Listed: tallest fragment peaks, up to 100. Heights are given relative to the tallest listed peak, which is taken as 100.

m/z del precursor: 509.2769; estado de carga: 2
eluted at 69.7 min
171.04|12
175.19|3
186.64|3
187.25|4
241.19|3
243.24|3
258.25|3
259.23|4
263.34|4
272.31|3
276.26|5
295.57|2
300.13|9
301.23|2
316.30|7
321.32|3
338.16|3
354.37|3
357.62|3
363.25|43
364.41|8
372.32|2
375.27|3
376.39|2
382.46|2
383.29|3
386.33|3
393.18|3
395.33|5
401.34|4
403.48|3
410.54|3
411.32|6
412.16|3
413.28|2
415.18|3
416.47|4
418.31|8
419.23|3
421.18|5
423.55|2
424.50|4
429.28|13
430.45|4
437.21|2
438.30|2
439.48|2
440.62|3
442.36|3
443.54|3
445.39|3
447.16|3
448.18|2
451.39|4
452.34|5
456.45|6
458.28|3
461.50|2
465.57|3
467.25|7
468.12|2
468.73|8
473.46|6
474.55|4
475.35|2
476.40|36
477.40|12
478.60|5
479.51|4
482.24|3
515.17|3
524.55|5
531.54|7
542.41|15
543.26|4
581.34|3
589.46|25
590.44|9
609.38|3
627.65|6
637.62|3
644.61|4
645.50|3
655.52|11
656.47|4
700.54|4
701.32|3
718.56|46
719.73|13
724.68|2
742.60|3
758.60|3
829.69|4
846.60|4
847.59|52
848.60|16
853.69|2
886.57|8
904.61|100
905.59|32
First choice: IGEELLSEK (very high)
Modified residues: none
Formula: C44H76N10O17
Intensity explained: 66%
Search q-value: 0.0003
Measured neutral mass: 1016.539 Da
Fragment annotation: {"y2+": 276.26, "y3+": 363.25, "y4+": 476.40, "y5+": 589.46, "y6+": 718.56, "y7+": 847.59, "y8+": 904.61, "b2+": 171.04, "b3+": 300.13, "b4+": 429.28, "b5+": 542.41, "b6+": 655.52, "b7+": 742.60, "y2-H2O+": 258.25, "y2-NH3+": 259.23, "y6-H2O+": 700.54, "y8-H2O+": 886.57, "b4-H2O+": 411.32, "a3+": 272.31, "y3+ 13C": 364.41, "b4+ 13C": 430.45, "y4+ 13C": 477.40, "b5+ 13C": 543.26, "y5+ 13C": 590.44, "b6+ 13C": 656.47, "y6+ 13C": 719.73, "y7+ 13C": 848.60, "y8+ 13C": 905.59}

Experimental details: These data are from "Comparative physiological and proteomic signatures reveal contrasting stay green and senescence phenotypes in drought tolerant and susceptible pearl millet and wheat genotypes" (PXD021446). The study's record names Triticum aestivum and [Pennisetum] glaucum subsp. monodii. Sample conditions: extract: total protein, SDS-PAGE pre-fractionated, in-gel tryptic digest. Proteins were proteolysed with trypsin. These are CID spectra acquired on LTQ Orbitrap Elite. The fragment scans are low resolution (about ±0.5 m/z).